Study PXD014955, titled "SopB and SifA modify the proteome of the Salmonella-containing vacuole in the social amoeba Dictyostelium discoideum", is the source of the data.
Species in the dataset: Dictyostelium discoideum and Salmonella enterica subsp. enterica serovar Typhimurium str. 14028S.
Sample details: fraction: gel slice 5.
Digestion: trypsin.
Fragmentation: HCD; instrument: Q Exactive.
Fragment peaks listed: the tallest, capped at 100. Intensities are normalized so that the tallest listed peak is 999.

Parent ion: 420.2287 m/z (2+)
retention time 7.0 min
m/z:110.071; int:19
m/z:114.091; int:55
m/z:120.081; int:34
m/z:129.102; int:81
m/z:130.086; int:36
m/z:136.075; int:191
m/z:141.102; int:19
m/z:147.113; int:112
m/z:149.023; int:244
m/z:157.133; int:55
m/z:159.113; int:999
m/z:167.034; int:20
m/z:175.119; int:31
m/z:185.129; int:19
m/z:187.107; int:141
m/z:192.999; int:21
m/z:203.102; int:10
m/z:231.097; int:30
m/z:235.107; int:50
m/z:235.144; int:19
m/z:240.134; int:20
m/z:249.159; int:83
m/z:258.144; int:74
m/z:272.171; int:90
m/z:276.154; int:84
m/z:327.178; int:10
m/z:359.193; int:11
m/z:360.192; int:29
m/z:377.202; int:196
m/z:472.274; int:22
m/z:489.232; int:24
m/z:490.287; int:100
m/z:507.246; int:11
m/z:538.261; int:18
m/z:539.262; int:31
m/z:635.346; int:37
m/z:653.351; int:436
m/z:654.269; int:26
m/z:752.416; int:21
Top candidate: SVYLTEK, very strong, 99%
Modified residues: none
Theoretical neutral mass: 838.4436 Da
Mass error: -0.9 ppm
Intensity explained: 73%
Protein: LIM-type zinc finger-containing protein (DDB_G0290575, Q54FV6)
Residues: 260-266
Taxon: Dictyostelium discoideum
Ions assigned:
m/z 147.11: y1
m/z 276.15: y2
m/z 377.20: y3
m/z 490.29: y4
m/z 653.35: y5
m/z 327.18: y5²⁺
m/z 752.42: y6
m/z 187.11: b2
m/z 129.10: y1-H2O
m/z 130.09: y1-NH3
m/z 258.14: y2-H2O
m/z 359.19: y3-H2O
m/z 472.27: y4-H2O
m/z 159.11: a2
m/z 203.10: internal TE-CO
m/z 231.10: internal TE
m/z 507.25: internal YLTE
m/z 136.08: imm Y